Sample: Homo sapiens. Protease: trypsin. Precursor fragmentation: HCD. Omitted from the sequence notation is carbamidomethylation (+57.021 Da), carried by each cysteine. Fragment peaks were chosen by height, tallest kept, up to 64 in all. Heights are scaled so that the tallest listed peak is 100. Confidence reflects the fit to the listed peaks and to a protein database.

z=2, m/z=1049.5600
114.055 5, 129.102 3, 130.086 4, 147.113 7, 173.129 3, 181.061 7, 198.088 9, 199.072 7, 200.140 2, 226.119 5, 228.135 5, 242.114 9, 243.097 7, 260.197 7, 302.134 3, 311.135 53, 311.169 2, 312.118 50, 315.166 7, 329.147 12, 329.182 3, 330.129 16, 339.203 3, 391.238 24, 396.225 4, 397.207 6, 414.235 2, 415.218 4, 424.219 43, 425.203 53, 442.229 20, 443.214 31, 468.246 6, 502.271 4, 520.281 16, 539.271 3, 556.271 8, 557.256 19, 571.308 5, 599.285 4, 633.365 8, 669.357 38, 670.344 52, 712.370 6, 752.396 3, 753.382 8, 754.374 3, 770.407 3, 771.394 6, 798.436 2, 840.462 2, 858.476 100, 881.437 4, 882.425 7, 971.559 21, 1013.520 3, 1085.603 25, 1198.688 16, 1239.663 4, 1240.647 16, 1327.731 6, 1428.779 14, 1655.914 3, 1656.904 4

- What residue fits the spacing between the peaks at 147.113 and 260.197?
  The gap is 113.084, which matches leucine or isoleucine (L/I), residue mass 113.084.

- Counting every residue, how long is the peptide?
  18 residues in total.

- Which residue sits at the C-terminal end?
  K (lysine).

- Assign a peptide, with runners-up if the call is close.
  (+43.01)-AQSINITELNLPQLEMLK
Estimated confidence: high

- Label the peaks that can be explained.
  129.102  y1-H2O
130.086  y1-NH3
147.113  y1
200.140  IN-CO internal
226.119  PQ internal
228.135  IN internal
260.197  y2
311.169  QSI-H2O internal
315.166  SIN internal
329.182  QSI internal
339.203  LPQ internal
391.238  y3
468.246  PQLE internal
502.271  y4-H2O
520.281  y4
599.285  PQLEM internal
633.365  y5
712.370  PQLEML internal
754.374  b7-NH3
771.394  b7
840.462  y7-H2O
858.476  y7
882.425  b8-H2O
971.559  y8
1013.520  b9
1085.603  y9
1198.688  y10
1240.647  b11
1327.731  y11
1428.779  y12
1655.914  y14
1656.904  y14 iso1

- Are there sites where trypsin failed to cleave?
  Zero.

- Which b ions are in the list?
  b7, b9 and b11.

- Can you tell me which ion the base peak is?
  The peak at m/z 858.476 is the ion y7, which here means the last 7 residues (PQLEMLK), charge 1+.

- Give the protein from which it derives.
  Prefoldin subunit 5 (PFDN5, Q99471), residues 2 to 19.